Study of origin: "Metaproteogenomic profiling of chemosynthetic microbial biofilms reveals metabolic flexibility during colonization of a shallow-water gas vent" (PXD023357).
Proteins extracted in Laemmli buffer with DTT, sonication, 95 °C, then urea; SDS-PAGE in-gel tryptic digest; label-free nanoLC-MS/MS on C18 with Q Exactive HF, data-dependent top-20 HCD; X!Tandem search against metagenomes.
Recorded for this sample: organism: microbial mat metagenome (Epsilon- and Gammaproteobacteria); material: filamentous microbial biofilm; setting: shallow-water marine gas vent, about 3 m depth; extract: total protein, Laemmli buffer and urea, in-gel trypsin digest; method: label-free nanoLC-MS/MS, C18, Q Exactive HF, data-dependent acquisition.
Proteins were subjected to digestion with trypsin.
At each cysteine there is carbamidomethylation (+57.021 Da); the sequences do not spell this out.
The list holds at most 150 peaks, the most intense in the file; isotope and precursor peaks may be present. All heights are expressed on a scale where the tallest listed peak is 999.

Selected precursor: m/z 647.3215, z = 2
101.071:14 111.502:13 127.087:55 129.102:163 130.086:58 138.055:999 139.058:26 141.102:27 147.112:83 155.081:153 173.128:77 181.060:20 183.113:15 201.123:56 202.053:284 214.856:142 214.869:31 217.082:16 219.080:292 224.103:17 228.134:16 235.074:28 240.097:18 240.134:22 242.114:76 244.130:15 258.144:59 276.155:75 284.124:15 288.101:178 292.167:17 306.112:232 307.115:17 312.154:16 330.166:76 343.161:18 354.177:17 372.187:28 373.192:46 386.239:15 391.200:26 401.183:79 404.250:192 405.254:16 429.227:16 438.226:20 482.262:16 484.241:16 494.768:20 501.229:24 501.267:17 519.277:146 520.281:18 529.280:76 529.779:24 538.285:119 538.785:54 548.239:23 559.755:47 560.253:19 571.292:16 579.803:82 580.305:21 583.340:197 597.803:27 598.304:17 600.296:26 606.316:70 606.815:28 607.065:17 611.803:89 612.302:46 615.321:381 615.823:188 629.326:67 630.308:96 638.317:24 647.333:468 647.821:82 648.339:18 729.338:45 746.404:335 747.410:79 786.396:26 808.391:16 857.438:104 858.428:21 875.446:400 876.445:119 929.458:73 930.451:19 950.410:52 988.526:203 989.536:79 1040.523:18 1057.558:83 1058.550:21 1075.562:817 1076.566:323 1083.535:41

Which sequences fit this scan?
AM[Oxidation]SLEVQDKEK
Estimated confidence: very strong, 99%
Lower-ranked matches: -

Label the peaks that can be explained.
147.112: y1, 276.155: y2, 404.250: y3, 519.277: y4, 746.404: y6, 875.446: y7, 438.226: y7^2, 988.526: y8, 494.768: y8^2, 1075.562: y9, 538.285: y9^2, 611.803: y10^2, 219.080: b2, 306.112: b3, 548.239: b5, 129.102: y1-H2O, 130.086: y1-NH3, 258.144: y2-H2O, 386.239: y3-H2O, 501.267: y4-H2O, 629.326: y5-H2O, 630.308: y5-NH3, 857.438: y7-H2O, 1057.558: y9-H2O, 529.280: y9-H2O^2, 579.803: y10-CH4SO^2, 155.081: b2-CH4SO, 242.114: b3-CH4SO, 288.101: b3-H2O, 401.183: b4-H2O, 484.241: b5-CH4SO, 501.229: b9-NH3^2, 1083.535: b10-CH4SO, 615.321: parent-CH4SO^2, 638.317: parent-H2O^2, 173.128: internal SL-CO, 183.113: internal SL-H2O, 201.123: internal SL, 228.134: internal VQ, 235.074: internal M[Oxidation]S, 244.130: internal DK, 312.154: internal SLE-H2O, 330.166: internal SLE, 343.161: internal VQD, 372.187: internal QDK, 101.071: imm(Q), 307.115: b3 iso1, 405.254: y3 iso1, 520.281: y4 iso1, 529.779: y9-H2O^2 iso1, 538.785: y9^2 iso1, 580.305: y10-CH4SO^2 iso1, 612.302: y10^2 iso1, 615.823: parent-CH4SO^2 iso1, 747.410: y6 iso1, 876.445: y7 iso1, 989.536: y8 iso1, 1076.566: y9 iso1

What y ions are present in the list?
y1, y2, y3, y4, y6, y7, y8, y9 and y10.